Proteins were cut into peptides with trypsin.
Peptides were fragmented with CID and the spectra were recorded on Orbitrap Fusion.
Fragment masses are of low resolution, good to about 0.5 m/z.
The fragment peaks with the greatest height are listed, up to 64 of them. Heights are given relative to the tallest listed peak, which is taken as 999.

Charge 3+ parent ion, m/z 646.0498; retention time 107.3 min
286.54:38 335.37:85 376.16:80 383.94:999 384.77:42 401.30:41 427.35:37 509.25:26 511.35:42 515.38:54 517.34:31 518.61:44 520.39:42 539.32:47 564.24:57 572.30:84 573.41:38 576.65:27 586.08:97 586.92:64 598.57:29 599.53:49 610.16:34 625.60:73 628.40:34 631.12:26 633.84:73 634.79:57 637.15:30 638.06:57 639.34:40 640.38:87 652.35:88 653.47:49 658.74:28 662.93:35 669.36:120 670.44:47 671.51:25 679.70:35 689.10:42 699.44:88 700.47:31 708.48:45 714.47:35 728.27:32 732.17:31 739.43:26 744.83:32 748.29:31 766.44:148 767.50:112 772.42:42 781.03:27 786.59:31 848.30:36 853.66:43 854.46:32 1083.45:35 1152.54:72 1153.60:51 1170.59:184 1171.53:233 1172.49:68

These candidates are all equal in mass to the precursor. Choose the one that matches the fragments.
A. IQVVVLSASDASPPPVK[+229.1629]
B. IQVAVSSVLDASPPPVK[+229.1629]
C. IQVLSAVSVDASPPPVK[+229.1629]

A; IQVVVLSASDASPPPVK[+229.1629]. Compare the matched b and y ions: 19 for A, 17 for B and 14 for C.

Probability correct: 99%
Assigned peaks: {"376.16": "y1", "572.30": "y3", "669.36": "y4", "335.37": "y4^2+", "766.44": "y5", "383.94": "y5^2+", "520.39": "y8^2+", "699.44": "y12^2+", "539.32": "b5", "652.35": "b6", "739.43": "b7", "1083.45": "b11", "1170.59": "b12", "586.08": "b12^2+", "1152.54": "b12-H2O", "640.38": "prec-H2O^3+", "573.41": "y3 isotope", "653.47": "b6 isotope", "670.44": "y4 isotope", "1153.60": "b12-H2O isotope"}